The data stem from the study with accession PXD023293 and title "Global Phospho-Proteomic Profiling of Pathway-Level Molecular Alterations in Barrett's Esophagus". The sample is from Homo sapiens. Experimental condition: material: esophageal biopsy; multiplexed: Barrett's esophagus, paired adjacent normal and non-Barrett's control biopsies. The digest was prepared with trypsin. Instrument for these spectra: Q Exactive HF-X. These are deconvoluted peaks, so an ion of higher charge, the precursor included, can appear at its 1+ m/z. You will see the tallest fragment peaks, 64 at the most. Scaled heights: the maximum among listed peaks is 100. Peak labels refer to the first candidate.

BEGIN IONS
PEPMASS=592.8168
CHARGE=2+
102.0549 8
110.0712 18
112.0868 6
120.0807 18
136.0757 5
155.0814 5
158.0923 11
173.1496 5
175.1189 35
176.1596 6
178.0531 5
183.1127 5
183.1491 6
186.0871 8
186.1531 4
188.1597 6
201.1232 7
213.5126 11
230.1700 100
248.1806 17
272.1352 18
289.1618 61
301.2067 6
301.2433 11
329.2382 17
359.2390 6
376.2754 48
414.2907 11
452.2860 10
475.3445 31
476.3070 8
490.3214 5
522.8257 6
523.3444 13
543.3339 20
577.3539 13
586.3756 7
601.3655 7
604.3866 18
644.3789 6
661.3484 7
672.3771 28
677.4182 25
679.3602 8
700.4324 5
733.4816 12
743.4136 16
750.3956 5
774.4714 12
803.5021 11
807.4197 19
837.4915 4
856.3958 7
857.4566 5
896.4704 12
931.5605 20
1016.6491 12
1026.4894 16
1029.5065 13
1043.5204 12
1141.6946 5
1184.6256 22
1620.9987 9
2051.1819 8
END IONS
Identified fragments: imm R-NH3 = 112.0868, imm F = 120.0807, y1-NH3 = 158.0923, y1 = 175.1189, intact tag = 230.1700, y2-NH3 = 272.1352, y2 = 289.1618, a1 = 301.2433, b1 = 329.2382, b2 = 476.3070, b3 = 577.3539, y7 = 856.3958, b6 = 896.4704, parent = 1184.6256
Possible sequences:
- (+229.16)-VFTFGDNR: very strong
Chemical formula: C51[13C]4H82N13[15N]O15
Monoisotopic mass: 1183.6189 Da
Precursor error: +0.2 ppm
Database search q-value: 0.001
Neutral mass: 1183.619 Da